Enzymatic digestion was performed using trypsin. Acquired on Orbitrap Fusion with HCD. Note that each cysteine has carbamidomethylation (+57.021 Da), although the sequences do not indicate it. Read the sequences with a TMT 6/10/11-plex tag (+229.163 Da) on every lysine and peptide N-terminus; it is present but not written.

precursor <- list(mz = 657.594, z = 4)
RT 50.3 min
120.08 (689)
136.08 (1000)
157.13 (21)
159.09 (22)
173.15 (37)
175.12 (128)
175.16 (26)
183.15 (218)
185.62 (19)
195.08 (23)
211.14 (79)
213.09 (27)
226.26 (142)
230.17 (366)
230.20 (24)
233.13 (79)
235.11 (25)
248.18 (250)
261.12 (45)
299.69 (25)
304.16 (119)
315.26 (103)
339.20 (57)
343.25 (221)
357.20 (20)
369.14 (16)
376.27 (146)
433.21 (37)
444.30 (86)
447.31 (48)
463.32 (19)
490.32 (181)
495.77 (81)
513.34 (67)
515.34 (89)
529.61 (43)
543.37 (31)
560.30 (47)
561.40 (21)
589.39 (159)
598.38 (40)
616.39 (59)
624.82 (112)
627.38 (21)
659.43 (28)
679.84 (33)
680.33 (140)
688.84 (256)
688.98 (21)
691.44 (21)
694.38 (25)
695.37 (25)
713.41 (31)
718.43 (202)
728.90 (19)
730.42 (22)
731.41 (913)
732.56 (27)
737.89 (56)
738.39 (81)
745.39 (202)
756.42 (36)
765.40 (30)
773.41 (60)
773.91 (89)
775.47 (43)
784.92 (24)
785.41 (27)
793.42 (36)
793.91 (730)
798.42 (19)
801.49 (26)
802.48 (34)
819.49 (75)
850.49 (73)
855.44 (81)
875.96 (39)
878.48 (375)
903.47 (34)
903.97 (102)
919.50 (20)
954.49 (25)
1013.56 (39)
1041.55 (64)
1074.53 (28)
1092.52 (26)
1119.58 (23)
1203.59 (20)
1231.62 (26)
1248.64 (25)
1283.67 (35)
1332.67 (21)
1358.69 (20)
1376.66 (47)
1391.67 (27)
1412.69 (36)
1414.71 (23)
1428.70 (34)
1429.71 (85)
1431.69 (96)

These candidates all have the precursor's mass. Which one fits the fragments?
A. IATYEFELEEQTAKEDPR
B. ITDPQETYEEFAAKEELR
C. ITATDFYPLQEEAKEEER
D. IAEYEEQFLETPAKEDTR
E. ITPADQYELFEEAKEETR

Selected: C, ITATDFYPLQEEAKEEER. Matched b and y fragment ions: 3 for A, 5 for B, 22 for C, 3 for D and 4 for E.

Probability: 0.99
Annotation: imm F = 120.08, imm Y = 136.08, y1 = 175.12, internal-PL-CO = 183.15, internal-PL = 211.14, tag ion = 230.17, internal-YP-CO = 233.13, internal-YP = 261.12, y2 = 304.16, a1 = 315.26, internal-PLQ = 339.20, b1 = 343.25, y3 = 433.21, b2 = 444.30, y6++ = 495.77, b3 = 515.34, y11+++ = 529.61, y7++ = 560.30, b4-H2O = 598.38, b4 = 616.39, y8++ = 624.82, y9-H2O++ = 679.84, y9-NH3++ = 680.33, y9++ = 688.84, b5-H2O = 713.41, b5 = 731.41, y10++ = 745.39, y11-H2O++ = 784.92, y11-NH3++ = 785.41, y11++ = 793.91, a6 = 850.49, b6 = 878.48, y5 = 919.50, b7 = 1041.55, y16++ = 1092.52, y7 = 1119.58, y8-NH3 = 1231.62, y8 = 1248.64, y9-H2O = 1358.69, y9 = 1376.66